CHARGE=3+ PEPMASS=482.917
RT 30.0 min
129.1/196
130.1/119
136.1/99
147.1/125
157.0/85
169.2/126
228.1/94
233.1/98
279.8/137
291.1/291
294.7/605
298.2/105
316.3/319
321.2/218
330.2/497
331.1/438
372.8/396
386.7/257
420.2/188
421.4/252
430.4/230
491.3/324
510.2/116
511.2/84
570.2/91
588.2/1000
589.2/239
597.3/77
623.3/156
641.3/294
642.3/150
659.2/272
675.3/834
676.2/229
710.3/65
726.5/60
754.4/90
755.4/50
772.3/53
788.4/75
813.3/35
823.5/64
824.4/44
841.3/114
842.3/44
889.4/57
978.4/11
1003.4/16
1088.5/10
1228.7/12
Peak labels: 147.1: y1 +K, 291.1: y3 +GS, 420.2: y4 +E, 491.3: y5 +A, 588.2: y6 +P, 294.7: y6++, 675.3: y7 +S, 788.4: y8 +L, 889.4: y9 +T, 1003.4: y10 +N, 279.8: b4++, 659.2: b5 +T, 330.2: b5++, 772.3: b6 +L, 386.7: b6++, 430.4: b7++ +S, 129.1: y1-H2O, 641.3: b5-H2O, 754.4: b6-H2O, 841.3: b7-H2O, 421.4: b7-H2O++, 589.2: y6 isotope, 676.2: y7 isotope, 842.3: b7-H2O isotope
Top candidate: (+43.01)-MRLNTLSPAEGSK
Confidence: 0.70
Observed mass: 1445.729 Da

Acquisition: Protease: trypsin. The mass spectrometer used was Orbitrap Fusion, with HCD as the fragmentation method. MS2 resolution: low (0.5 m/z tolerance).